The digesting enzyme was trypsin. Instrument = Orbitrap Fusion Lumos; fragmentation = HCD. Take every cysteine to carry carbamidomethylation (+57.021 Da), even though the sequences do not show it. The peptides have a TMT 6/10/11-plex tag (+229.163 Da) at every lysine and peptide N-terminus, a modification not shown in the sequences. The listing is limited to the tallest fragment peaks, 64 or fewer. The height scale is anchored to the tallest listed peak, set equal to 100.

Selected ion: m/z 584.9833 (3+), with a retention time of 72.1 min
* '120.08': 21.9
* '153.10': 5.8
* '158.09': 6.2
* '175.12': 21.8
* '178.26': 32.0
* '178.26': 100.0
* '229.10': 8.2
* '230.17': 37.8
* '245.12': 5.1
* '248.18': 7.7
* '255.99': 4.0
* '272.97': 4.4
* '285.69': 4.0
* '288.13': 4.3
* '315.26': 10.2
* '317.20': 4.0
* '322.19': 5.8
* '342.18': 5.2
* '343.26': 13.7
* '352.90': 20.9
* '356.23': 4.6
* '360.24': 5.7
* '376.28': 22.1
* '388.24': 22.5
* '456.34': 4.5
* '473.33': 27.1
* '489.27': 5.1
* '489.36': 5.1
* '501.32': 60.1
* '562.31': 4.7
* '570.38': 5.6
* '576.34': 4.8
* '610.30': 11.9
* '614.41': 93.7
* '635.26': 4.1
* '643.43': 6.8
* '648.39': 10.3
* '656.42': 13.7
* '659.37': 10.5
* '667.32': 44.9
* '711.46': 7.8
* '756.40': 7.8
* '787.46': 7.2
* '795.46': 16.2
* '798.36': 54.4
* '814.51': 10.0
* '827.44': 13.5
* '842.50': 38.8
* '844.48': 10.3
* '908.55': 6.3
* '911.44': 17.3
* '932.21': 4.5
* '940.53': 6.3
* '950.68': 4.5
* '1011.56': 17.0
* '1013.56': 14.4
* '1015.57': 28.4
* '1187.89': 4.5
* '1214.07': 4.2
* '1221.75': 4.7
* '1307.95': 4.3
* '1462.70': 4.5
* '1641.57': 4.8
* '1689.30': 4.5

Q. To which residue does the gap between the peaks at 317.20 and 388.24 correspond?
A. The gap comes to 71.04. The residue that fits is alanine (A), residue mass 71.04.

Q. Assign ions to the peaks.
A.
120.08,imm(F)
158.09,y1-NH3
175.12,y1
229.10,internal-PM
230.17,whole tag
317.20,b1
322.19,y2
342.18,internal-LPM
360.24,a2
388.24,b2
473.33,a3
501.32,b3
610.30,y5
614.41,b4
667.32,y6
711.46,b5
798.36,y7
814.51,a6
842.50,b6
911.44,y8

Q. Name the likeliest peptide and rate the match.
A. SAILPMIMGSSNFR
Estimated confidence: 99%
Further peaks fit a co-eluting peptide: LASFFLSR (2+), giving b4 648.39, y6 756.40, b5 795.46, y7 827.44, b6 908.55